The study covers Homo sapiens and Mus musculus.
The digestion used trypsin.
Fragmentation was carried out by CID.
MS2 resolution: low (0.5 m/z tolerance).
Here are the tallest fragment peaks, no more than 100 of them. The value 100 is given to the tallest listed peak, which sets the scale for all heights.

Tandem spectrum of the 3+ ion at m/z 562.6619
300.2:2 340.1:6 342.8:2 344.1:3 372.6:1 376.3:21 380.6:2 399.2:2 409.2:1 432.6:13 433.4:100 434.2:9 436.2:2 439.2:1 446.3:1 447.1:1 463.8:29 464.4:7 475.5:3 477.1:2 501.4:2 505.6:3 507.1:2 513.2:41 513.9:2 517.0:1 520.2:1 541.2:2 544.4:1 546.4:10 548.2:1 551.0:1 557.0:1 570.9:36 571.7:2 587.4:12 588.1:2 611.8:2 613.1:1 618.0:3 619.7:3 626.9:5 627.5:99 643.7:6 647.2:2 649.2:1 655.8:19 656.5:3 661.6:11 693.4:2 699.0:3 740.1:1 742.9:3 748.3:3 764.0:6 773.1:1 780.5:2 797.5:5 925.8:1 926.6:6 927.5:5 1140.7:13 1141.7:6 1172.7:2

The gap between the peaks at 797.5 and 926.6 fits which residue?
Delta = 129.1; match: glutamate (E) (residue mass 129.0).

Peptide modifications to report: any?
Yes, it bears a TMT 6/10/11-plex tag on the N-terminus and a TMT 6/10/11-plex tag on K11.

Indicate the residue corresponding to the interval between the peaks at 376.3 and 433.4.
With a residue mass of 57.0, glycine (G) matches the gap of 57.1.

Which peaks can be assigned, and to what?
- 376.3: y1
- 433.4: y2
- 546.4: y3
- 661.6: y4
- 587.4: b3
- 797.5: b5
- 926.6: b6
- 463.8: b6 2+
- 513.2: b7 2+
- 1140.7: b8
- 570.9: b8 2+
- 627.5: b9 2+
- 655.8: b10 2+
- 434.2: y2 isotope
- 1141.7: b8 isotope

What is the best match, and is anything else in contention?
[TMT6plex]-DELPIEVDLGK[TMT6plex] [0.99]

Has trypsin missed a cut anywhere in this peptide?
None were missed.